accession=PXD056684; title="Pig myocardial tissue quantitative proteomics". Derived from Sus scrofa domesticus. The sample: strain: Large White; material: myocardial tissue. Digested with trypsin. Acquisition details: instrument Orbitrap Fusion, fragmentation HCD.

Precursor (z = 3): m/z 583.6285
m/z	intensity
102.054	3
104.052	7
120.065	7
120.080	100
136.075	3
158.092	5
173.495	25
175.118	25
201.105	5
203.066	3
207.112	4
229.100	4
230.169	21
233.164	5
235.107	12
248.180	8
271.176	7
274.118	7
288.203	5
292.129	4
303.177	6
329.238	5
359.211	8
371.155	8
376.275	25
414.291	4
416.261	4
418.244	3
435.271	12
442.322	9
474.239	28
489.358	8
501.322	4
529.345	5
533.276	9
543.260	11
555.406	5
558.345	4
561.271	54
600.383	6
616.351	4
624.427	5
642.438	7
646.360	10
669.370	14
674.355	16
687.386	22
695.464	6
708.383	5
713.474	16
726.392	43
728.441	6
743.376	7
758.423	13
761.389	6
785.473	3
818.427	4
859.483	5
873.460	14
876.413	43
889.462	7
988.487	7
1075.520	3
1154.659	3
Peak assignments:
175.118 y1
288.203 y2
435.271 y3
669.370 y5
726.392 y6
873.460 y7
988.487 y8
1075.520 y9
359.211 b1
474.239 b2
561.271 b3
674.355 b4
761.389 b5
876.413 b6
158.092 y1-NH3
271.176 y2-NH3
418.244 y3-NH3
708.383 y6-H2O
543.260 b3-H2O
743.376 b5-H2O
533.276 a3
646.360 a4
203.066 DS internal
207.112 SF-CO internal
235.107 SF internal
274.118 FGS-H2O internal
292.129 FGS internal
102.054 immonium E
120.080 immonium F
230.169 whole tag
Candidate: (+229.16)-EDSLSDFGSFFLR
Estimated probability: 0.99
Elemental formula: C77[13C]4H118N17[15N]O25
Calculated monoisotopic mass: 1747.8620 Da
Precursor mass error: +1.0 ppm
Explained intensity: 66%
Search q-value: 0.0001
Residues the ladder does not order: S9-F10